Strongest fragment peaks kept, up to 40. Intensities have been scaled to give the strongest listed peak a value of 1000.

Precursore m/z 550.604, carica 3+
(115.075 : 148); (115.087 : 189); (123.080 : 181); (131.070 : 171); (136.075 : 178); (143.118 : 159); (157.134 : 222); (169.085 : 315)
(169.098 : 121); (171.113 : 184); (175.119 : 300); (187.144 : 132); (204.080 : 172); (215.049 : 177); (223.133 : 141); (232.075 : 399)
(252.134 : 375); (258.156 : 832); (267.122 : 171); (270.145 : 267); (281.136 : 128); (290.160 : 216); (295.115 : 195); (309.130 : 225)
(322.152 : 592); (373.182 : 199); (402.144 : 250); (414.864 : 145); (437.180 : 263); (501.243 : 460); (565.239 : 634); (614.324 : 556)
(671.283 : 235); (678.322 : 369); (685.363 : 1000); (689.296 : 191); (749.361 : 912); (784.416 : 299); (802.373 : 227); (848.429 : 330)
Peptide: AC[+57.0215]STPATLVALQDM[+15.9949]R
Reliability: 99%
Alternative assignments: n/a
PTMs: carbamidomethylation on C2 and oxidation on M14 | Formula: C67H116N20O24S2 | Calculated monoisotopic mass: 1648.7913 Da | Cleavages seen: 9 of 14 | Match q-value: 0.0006 | Protein: Phycobiliprotein ApcE (apcE, P28035) | Residues: 195-209 | Measured neutral mass: 1648.790 Da | Residues whose order the peaks leave open: A1-C2, S3-T7
Identified fragments:
(115.075 : 148) (?); (115.087 : 189) (?); (123.080 : 181) (?); (131.070 : 171) (?); (136.075 : 178) (?); (143.118 : 159) (?); (157.134 : 222) (?); (169.085 : 315) (?)
(169.098 : 121) (?); (171.113 : 184) (?); (175.119 : 300) (y1); (187.144 : 132) (?); (204.080 : 172) (a2); (215.049 : 177) (?); (223.133 : 141) (?); (232.075 : 399) (b2)
(252.134 : 375) (TPA-H2O internal); (258.156 : 832) (y2-CH4SO); (267.122 : 171) (?); (270.145 : 267) (TPA internal); (281.136 : 128) (?); (290.160 : 216) (?); (295.115 : 195) (?); (309.130 : 225) (?)
(322.152 : 592) (y2); (373.182 : 199) (y3-CH4SO); (402.144 : 250) (b4-H2O); (414.864 : 145) (?); (437.180 : 263) (y3); (501.243 : 460) (y4-CH4SO); (565.239 : 634) (y4); (614.324 : 556) (y5-CH4SO)
(671.283 : 235) (b7-H2O); (678.322 : 369) (y5); (685.363 : 1000) (y6-CH4SO); (689.296 : 191) (b7); (749.361 : 912) (y6); (784.416 : 299) (?); (802.373 : 227) (b8); (848.429 : 330) (y7)

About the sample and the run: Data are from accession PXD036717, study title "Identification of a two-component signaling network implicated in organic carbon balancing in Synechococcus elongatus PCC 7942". Derived from Synechococcus elongatus PCC 7942 = FACHB-805. Experimental condition: strain: PCC 7942; material: cells; genotype: sucrose export strain (CscB-SPS); extract: streptavidin-enriched biotinylated proteins; comparison: RpaA-APEX2 bait versus parent strain without fusion. The enzyme used for digestion was trypsin. Spectrometer: Q Exactive. Note that fragments of known charge are reported as if singly charged.